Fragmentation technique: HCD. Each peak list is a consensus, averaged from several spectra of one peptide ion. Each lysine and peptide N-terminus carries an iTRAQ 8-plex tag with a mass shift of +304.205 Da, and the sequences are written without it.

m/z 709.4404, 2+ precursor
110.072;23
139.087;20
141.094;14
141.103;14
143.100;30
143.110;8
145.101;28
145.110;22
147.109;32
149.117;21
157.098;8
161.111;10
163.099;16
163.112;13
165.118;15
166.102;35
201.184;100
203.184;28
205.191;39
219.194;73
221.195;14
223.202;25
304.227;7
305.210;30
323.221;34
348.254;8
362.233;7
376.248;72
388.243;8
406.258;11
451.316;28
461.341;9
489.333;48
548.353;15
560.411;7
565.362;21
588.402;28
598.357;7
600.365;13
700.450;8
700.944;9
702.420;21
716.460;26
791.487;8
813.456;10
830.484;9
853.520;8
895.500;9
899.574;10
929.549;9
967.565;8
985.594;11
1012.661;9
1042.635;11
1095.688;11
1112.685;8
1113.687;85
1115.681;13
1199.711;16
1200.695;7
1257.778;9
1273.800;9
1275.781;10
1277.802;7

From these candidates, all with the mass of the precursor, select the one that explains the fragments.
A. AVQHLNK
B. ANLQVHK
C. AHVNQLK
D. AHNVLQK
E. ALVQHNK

Answer: E, ALVQHNK. b and y ions matched to peaks: 6 for A, 5 for B, 4 for C, 4 for D and 12 for E.

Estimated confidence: high
Annotated peaks:
| m/z | ion |
|---|---|
| 451.32 | y1 |
| 565.36 | y2 |
| 702.42 | y3 |
| 830.48 | y4 |
| 929.55 | y5 |
| 1042.64 | y6 |
| 376.25 | b1 |
| 489.33 | b2 |
| 588.40 | b3 |
| 716.46 | b4 |
| 853.52 | b5 |
| 967.57 | b6 |
| 813.46 | y4-NH3 |
| 348.25 | a1 |
| 461.34 | a2 |
| 560.41 | a3 |
| 110.07 | imm. H |
| 305.21 | intact tag |